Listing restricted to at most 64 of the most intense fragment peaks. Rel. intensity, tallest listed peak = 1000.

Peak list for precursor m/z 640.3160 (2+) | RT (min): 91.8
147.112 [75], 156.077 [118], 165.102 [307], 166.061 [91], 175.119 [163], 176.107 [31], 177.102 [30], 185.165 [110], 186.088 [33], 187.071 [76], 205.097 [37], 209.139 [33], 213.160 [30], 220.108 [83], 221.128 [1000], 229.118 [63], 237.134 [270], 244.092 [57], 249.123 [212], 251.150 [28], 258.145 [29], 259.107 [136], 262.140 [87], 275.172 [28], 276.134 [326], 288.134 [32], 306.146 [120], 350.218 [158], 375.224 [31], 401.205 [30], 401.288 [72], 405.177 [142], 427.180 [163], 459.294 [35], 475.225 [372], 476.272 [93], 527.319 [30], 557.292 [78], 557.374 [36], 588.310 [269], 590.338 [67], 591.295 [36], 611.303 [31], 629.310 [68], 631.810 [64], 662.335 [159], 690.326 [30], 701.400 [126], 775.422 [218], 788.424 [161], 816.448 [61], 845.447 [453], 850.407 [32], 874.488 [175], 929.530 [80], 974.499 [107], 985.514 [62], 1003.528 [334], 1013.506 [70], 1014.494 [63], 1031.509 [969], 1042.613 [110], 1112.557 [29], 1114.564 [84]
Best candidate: TFGEGSLLGQDR
Estimated confidence: 0.99
Theoretical neutral mass: 1278.6204 Da
Intensity explained: 51%
Backbone bonds with an ion: 8 of 11
Peaks accounted for:
147.112 [75] <unknown>, 156.077 [118] <unknown>, 165.102 [307] <unknown>, 166.061 [91] <unknown>, 175.119 [163] <y1>, 176.107 [31] <unknown>, 177.102 [30] <int(FG-CO)>, 185.165 [110] <unknown>, 186.088 [33] <int(GQ)>, 187.071 [76] <int(GE)>, 205.097 [37] <int(FG)>, 209.139 [33] <unknown>, 213.160 [30] <unknown>, 220.108 [83] <unknown>, 221.128 [1000] <a2>, 229.118 [63] <unknown>, 237.134 [270] <unknown>, 244.092 [57] <int(QD)>, 249.123 [212] <b2>, 251.150 [28] <unknown>, 258.145 [29] <int(GSL)>, 259.107 [136] <unknown>, 262.140 [87] <unknown>, 275.172 [28] <unknown>, 276.134 [326] <unknown>, 288.134 [32] <b3-H2O>, 306.146 [120] <b3>, 350.218 [158] <unknown>, 375.224 [31] <unknown>, 401.205 [30] <unknown>, 401.288 [72] <unknown>, 405.177 [142] <unknown>, 427.180 [163] <unknown>, 459.294 [35] <unknown>, 475.225 [372] <y4>, 476.272 [93] <unknown>, 527.319 [30] <unknown>, 557.292 [78] <unknown>, 557.374 [36] <unknown>, 588.310 [269] <y5>, 590.338 [67] <unknown>, 591.295 [36] <unknown>, 611.303 [31] <unknown>, 629.310 [68] <unknown>, 631.810 [64] <precursor-NH3++>, 662.335 [159] <unknown>, 690.326 [30] <unknown>, 701.400 [126] <y6>, 775.422 [218] <unknown>, 788.424 [161] <y7>, 816.448 [61] <unknown>, 845.447 [453] <y8>, 850.407 [32] <unknown>, 874.488 [175] <unknown>, 929.530 [80] <unknown>, 974.499 [107] <y9>, 985.514 [62] <unknown>, 1003.528 [334] <unknown>, 1013.506 [70] <y10-H2O>, 1014.494 [63] <y10-NH3>, 1031.509 [969] <y10>, 1042.613 [110] <unknown>, 1112.557 [29] <unknown>, 1114.564 [84] <unknown>
Probable second peptide in the scan: FQEVIADTIDK, charge 2, m/z 639.83; its peaks: 147.112 is y1, 262.140 is y2, 276.134 is b2, 375.224 is y3, 405.177 is b3, 476.272 is y4, 591.295 is y5, 662.335 is y6, 775.422 is y7, 874.488 is y8, 1003.528 is y9

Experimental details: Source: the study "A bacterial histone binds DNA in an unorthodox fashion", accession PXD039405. Sample conditions: organism: Bdellovibrio bacteriovorus; material: cells; extract: whole cell extract; method: Q Exactive, HCD, 120 min gradient. Digestion was done with trypsin. Fragmentation was carried out by HCD.